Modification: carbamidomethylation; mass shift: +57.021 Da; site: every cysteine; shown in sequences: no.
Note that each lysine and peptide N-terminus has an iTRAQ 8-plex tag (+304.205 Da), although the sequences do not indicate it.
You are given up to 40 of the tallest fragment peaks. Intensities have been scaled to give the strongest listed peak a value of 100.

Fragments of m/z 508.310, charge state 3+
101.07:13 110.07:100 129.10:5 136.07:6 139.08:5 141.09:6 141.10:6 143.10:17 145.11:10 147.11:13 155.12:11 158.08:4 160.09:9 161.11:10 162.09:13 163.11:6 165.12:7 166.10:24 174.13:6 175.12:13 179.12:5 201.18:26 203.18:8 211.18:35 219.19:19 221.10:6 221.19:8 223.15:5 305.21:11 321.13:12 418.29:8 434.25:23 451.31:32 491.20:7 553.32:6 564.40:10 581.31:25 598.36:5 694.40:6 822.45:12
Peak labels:
immonium Q 101.07
immonium H 110.07
intact tag 305.21
b1+ 434.25
y1+ 451.31
a2+ 553.32
y2+ 564.40
b2+ 581.31
b3+ 694.40
b4+ 822.45
Peptide candidates:
#1 EFLQHIK (prob. 0.99)
PTMs: only the fixed ones | Molecular formula: C57[13C]14H115N17[15N]2O17 | Calculated mass: 1521.9129 Da | Share of listed intensity explained: 43% | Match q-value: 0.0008 | From protein: ATP synthase subunit alpha, mitochondrial (blw, P35381) | Observed mass: 1521.908 Da | Residues whose order the peaks leave open: none

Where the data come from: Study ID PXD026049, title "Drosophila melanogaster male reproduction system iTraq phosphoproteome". The sample derives from Drosophila melanogaster. Male reproductive systems (testis, accessory gland, ejaculatory duct and bulb) dissected; proteins extracted, digested, iTRAQ-labelled, phosphopeptides enriched with TiO2; LC-MS/MS on Q Exactive HF. Conditions of this sample: material: male reproductive system (testis, accessory gland, ejaculatory duct, ejaculatory bulb); extract: TiO2 phosphopeptide enrichment; mixed conditions: Wolbachia wMel-infected and uninfected males, 3 replicates each. Proteolysis: trypsin. Fragmentation was carried out by HCD, with Q Exactive HF as the instrument.